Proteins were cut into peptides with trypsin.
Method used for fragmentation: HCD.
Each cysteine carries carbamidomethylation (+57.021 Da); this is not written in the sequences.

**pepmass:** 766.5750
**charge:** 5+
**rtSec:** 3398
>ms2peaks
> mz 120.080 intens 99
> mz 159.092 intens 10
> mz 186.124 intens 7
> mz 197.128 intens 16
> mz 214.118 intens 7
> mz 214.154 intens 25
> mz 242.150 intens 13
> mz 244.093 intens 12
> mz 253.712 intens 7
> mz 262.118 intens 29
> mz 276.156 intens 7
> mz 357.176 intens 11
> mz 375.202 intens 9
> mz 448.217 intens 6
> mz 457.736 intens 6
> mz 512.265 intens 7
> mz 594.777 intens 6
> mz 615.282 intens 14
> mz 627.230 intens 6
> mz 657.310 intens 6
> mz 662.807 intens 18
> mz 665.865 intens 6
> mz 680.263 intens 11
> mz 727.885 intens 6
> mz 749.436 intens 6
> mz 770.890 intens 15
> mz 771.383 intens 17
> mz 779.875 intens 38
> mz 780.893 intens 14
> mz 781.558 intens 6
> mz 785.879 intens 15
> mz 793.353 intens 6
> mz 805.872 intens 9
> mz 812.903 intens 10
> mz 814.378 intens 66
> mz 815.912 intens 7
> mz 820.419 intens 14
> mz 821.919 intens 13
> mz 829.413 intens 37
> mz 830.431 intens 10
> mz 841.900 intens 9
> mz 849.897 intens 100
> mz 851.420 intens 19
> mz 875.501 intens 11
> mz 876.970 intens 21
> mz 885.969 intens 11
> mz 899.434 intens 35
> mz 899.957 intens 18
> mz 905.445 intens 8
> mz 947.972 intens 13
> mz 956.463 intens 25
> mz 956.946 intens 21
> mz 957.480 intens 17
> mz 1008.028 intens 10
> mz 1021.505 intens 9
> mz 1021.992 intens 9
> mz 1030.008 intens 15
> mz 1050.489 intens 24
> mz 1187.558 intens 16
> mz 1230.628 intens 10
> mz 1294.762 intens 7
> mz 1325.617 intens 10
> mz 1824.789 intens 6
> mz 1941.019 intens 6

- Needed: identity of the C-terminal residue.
  Lysine, K.

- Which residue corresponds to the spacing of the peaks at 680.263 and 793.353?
  Taking the difference yields 113.090, in agreement with leucine or isoleucine (L/I), residue mass 113.084.

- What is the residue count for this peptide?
  A total of 33 residues.

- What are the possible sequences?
  QIDQFANEVERLDVLFNVAGFVHHGTVLDCEEK, almost certain

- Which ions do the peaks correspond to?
  120.080 -> Imm-F; 214.154 -> a2; 242.150 -> b2; 244.093 -> internal-DQ; 262.118 -> internal-FN; 276.156 -> y2; 357.176 -> b3; 615.282 -> b5-NH3; 657.310 -> b11-NH3++; 662.807 -> y11++; 680.263 -> y5; 770.890 -> b13-H2O++; 771.383 -> b13-NH3++; 779.875 -> b13++; 785.879 -> y13++; 793.353 -> y6; 805.872 -> y14-NH3++; 814.378 -> y14++; 820.419 -> b14-H2O++; 829.413 -> b14++; 849.897 -> y15++; 876.970 -> b15-H2O++; 885.969 -> b15++; 899.434 -> y16++; 956.463 -> y17++; 1030.008 -> y18++; 1050.489 -> y9; 1187.558 -> y10